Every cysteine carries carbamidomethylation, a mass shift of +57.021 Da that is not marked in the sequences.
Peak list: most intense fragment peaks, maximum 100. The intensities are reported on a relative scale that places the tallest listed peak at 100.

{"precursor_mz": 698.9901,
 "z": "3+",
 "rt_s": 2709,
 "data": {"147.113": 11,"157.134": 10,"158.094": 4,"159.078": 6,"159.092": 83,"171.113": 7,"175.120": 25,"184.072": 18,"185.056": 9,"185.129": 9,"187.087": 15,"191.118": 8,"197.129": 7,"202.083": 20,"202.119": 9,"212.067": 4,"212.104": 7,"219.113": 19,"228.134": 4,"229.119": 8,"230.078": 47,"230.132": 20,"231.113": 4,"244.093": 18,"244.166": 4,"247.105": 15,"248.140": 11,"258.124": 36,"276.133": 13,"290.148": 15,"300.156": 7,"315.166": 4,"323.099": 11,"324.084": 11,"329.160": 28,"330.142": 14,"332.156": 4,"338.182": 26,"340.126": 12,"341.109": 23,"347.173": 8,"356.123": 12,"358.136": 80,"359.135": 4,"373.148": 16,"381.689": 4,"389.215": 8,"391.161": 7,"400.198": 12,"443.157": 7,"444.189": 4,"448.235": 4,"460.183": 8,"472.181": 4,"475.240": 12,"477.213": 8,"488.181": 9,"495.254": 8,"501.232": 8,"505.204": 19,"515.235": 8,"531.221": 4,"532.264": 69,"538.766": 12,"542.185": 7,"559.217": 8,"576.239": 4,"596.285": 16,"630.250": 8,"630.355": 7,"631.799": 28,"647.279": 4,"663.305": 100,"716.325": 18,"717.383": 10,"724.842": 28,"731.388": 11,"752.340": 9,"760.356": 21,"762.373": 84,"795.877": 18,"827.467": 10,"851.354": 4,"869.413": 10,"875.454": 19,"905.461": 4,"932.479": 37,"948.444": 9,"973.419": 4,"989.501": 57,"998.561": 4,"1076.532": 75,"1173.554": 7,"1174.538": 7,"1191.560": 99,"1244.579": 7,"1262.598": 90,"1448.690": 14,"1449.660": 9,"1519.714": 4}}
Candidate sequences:
1. NDQFAAWADSGGLVMGHYR [confident]
Modifications: none; Elemental formula: C92H131N27O28S; Intensity explained: 81%; Bond coverage: 17 of 18; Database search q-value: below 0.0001; Observed mass: 2093.948 Da
Matched peaks: {"y1-NH3": 158.09, "Imm-W": 159.09, "int GL": 171.11, "y1": 175.12, "int FA-CO": 191.12, "a2": 202.08, "b2-H2O": 212.07, "int FA": 219.11, "int GGL": 228.13, "b2": 230.08, "int DQ": 244.09, "int QF-CO": 248.14, "y4-NH3++": 258.12, "int QF": 276.13, "int FAA": 290.15, "int SGGL": 315.17, "int AAW": 329.16, "a3": 330.14, "y5++": 332.16, "y2": 338.18, "b3-H2O": 340.13, "b3-NH3": 341.11, "int QFA": 347.17, "b3": 358.14, "int WAD": 373.15, "y6++": 381.69, "int DQF": 391.16, "int AAWA": 400.20, "int AWAD": 444.19, "int WADS": 460.18, "y3": 475.24, "a4": 477.21, "b4-NH3": 488.18, "y9++": 495.25, "b4": 505.20, "y4-NH3": 515.24, "y4": 532.26, "y10++": 538.77, "b5-NH3": 559.22, "b5": 576.24, "y11++": 596.29, "b6-NH3": 630.25, "y12++": 631.80, "b6": 647.28, "y5": 663.31, "y13-NH3++": 716.33, "y13++": 724.84, "y14++": 760.36, "y6": 762.37, "y15++": 795.88, "y16++": 869.41, "y7": 875.45, "y8": 932.48, "y9": 989.50, "y10": 1076.53, "y11-H2O": 1173.55, "y11-NH3": 1174.54, "y11": 1191.56, "y12-H2O": 1244.58, "y12": 1262.60, "y14": 1519.71}

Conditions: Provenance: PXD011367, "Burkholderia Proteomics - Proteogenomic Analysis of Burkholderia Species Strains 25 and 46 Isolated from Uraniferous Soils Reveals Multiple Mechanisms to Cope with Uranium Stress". The sample was prepared from Burkholderia sp. H5.7(2011). Sample conditions: strain: SRS-46; genome: SAMN08567954; material: cells; treatment: untreated (no uranium); dose: 0 µM uranium; time: 1 day; medium: 4 M medium with 0.04% yeast extract. The protein sample was treated with trypsin for digestion. What were the spectra measured on? Q Exactive.